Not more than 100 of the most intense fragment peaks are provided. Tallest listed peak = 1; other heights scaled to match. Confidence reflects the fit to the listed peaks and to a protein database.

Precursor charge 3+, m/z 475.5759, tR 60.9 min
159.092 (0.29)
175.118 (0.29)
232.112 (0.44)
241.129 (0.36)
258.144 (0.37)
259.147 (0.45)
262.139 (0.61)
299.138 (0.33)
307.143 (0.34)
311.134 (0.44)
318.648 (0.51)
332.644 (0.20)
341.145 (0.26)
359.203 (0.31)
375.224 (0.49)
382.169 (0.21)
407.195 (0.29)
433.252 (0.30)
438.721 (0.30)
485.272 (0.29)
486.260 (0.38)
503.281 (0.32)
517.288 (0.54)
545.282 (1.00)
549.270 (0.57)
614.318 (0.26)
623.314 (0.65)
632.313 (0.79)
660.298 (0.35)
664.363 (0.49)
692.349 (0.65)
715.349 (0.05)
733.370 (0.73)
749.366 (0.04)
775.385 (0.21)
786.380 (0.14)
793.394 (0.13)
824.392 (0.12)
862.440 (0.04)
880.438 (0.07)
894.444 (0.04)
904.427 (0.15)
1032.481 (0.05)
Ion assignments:
y2 +DK	262.139
y3 +L	375.224
y4 +Q	503.281
y6 +TE	733.370
y7 +F	880.438
b3 +TRT	359.203
b4 +W	545.282
b5 +F	692.349
b6 +T	793.394
y4-H2O	485.272
y5-H2O	614.318
b2-NH3	241.129
b6-H2O	775.385
b7-H2O	904.427
b8-H2O	1032.481
a4	517.288
immonium W	159.092
Best candidate: TRTWFTEQLDK
Match probability: 99%
Not ruled out: nothing close
Modified residues: none | Theoretical neutral mass: 1423.7096 Da | Share of listed intensity explained: 44% | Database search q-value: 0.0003 | From protein: Apolipoprotein C-I (apoc1, A0A1S3N6L4) | Taxon: Salmo salar | Residues the ladder does not order: T1-T3, D10-K11

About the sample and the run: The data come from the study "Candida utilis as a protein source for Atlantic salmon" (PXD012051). Sample origin: Salmo salar. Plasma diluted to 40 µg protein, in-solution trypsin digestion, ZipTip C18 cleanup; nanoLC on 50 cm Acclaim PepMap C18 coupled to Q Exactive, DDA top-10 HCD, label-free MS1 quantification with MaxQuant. Conditions of this sample: material: blood plasma. Proteins were subjected to digestion with trypsin. Recorded on Q Exactive.